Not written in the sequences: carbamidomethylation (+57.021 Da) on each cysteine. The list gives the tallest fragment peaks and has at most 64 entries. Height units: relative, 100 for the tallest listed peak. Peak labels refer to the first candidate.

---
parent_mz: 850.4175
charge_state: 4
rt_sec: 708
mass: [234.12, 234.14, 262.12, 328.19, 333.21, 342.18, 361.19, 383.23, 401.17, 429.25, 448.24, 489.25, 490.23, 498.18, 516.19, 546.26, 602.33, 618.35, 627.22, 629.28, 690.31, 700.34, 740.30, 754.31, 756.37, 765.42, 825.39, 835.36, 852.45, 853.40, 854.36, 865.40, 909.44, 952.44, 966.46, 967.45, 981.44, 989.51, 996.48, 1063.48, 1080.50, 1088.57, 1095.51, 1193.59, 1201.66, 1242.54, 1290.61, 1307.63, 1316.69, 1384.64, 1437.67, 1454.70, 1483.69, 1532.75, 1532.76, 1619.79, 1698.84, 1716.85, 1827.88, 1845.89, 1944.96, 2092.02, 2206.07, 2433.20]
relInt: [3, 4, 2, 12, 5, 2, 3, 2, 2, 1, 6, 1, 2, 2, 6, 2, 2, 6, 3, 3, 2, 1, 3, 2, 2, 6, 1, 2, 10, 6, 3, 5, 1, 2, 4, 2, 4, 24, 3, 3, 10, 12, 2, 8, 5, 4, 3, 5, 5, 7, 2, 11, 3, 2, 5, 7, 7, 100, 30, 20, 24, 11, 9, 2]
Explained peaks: -
Sequence: no reliable match
Measured neutral mass: 3397.641 Da

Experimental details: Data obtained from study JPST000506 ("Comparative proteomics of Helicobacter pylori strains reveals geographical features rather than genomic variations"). Experimental condition: organism: Helicobacter pylori. Proteins were cut into peptides with trypsin.